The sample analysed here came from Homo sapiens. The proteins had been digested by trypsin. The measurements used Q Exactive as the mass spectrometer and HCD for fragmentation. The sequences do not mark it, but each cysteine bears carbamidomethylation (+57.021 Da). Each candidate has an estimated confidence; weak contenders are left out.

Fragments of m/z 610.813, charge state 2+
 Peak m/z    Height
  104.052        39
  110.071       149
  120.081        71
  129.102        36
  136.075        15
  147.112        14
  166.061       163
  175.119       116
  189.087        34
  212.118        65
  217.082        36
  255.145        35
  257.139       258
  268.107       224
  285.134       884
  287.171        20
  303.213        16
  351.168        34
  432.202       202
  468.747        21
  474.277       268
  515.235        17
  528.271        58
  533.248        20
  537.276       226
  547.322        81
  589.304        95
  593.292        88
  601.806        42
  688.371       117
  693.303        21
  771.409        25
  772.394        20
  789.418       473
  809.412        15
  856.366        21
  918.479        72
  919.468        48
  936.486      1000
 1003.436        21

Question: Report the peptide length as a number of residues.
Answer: Length: 10 residues.

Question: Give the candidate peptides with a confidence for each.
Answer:
1) FHFTVDGNKR - almost certain, 99%

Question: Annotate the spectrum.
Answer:
y1 +R: 175.12
y2 +K: 303.21
y4 +GN: 474.28
y5 +D: 589.30
y6 +V: 688.37
y7 +T: 789.42
y8 +F: 936.49
y8++: 468.75
y9++ +H: 537.28
b2 +FH: 285.13
b3 +F: 432.20
b4 +T: 533.25
y7-H2O: 771.41
y7-NH3: 772.39
y8-H2O: 918.48
y8-NH3: 919.47
y9-H2O++: 528.27
b4-H2O: 515.24
a2: 257.14
precursor-H2O++: 601.81
Imm-H: 110.07
Imm-F: 120.08

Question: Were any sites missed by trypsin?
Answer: Cleavage did not occur after K9; the total is 1.

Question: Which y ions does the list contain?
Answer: y1, y2, y4, y5, y6, y7, y8 and y9.

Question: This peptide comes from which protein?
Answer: Succinate dehydrogenase [ubiquinone] flavoprotein subunit, mitochondrial (SDHA, P31040), residues 33 to 42.

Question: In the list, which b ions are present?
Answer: b2, b3 and b4.